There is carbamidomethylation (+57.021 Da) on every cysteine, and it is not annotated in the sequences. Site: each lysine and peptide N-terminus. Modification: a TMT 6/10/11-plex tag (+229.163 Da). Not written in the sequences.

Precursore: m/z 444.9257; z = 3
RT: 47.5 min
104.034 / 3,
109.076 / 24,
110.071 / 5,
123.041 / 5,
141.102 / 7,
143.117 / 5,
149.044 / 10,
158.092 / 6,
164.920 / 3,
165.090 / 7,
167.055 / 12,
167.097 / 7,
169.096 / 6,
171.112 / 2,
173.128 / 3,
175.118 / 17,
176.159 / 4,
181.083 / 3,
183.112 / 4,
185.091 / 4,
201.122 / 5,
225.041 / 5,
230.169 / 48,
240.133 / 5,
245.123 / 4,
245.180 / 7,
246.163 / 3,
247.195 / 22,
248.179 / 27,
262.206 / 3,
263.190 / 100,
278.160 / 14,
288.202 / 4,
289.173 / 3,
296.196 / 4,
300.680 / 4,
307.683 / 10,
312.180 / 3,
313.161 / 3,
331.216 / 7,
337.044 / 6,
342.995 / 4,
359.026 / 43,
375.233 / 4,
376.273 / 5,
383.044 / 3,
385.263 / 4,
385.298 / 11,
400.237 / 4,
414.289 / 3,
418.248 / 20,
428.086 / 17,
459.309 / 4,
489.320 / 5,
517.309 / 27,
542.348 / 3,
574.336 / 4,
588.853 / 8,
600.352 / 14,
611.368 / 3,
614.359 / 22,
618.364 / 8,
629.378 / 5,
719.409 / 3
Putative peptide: TSVTTPAALSR 99%
Modified residues: only the fixed ones
Formula: C54[13C]4H102N15[15N]O19
Calculated mass: 1331.7612 Da
Precursor error: -4.4 ppm
Explained intensity: 27%
From protein: Treacle protein (Tcof1, O08784)
Ions assigned:
| m/z | ion |
|---|---|
| 158.09 | y1-NH3+ |
| 175.12 | y1+ |
| 230.17 | tag ion |
| 240.13 | internal-PAA |
| 245.12 | y2-NH3+ |
| 307.68 | y6++ |
| 331.22 | b1+ |
| 375.23 | y3+ |
| 400.24 | b2-H2O+ |
| 418.25 | b2+ |
| 489.32 | a3+ |
| 600.35 | b4-H2O+ |
| 614.36 | y6+ |
| 618.36 | b4+ |
| 719.41 | b5+ |

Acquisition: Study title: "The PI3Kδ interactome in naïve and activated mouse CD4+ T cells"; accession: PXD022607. Taxonomy: Mus musculus. Sample details: material: CD4+ T cell blasts; extract: streptavidin affinity purification; mixed: p110δ-AviTag vs control pull-down, unstimulated vs TCR-stimulated. The proteins had been digested by trypsin. These are HCD spectra acquired on Q Exactive Plus.